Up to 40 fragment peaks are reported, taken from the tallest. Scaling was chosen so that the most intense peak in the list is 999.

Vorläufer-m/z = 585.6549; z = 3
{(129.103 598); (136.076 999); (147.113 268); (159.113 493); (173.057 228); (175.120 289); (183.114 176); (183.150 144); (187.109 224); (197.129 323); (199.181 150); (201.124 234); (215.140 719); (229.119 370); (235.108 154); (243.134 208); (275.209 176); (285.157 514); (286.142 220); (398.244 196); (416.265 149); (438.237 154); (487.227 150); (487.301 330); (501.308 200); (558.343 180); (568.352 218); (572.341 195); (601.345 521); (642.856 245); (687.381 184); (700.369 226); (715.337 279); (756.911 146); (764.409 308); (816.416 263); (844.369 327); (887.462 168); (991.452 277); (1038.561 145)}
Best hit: EILDFVTEHVAPEKK
P(correct): 99%
Calculated mass: 1753.9251 Da
Share of listed intensity explained: 28%
Protein: Luciferin 4-monooxygenase (NEMVEDRAFT_v1g114506, A7SDT0)
Protein positions: 479-493
Ion assignments:
- 129.103: y_1-H2O
- 147.113: y_1
- 215.140: a_2
- 243.134: b_2
- 275.209: y_2
- 501.308: y_4
- 572.341: y_5
- 642.856: y_11++
- 700.369: y_12++
- 756.911: y_13++
- 1038.561: y_9
Probable second peptide in the scan: TRDNIDEFYNALQR (3+), giving y_1 175.120, y_3 416.265, b_4 487.227, y_4 487.301, y_5 601.345, b_6 715.337, y_6 764.409, b_8 991.452

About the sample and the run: The biological source of the sample is Nematostella vectensis. Three female polyps per tube frozen in liquid nitrogen, lysed in 8 M urea/400 mM ammonium bicarbonate, centrifuged, BCA assay; 10 µg protein analysed by LC-MS/MS on Q Exactive Plus, label-free quantification, technical triplicates. Experimental condition: material: whole polyps (3 females pooled); strain: North Carolina population; treatment: control (20 °C, normal conditions). The peptides result from digestion with trypsin. The fragments were produced by HCD.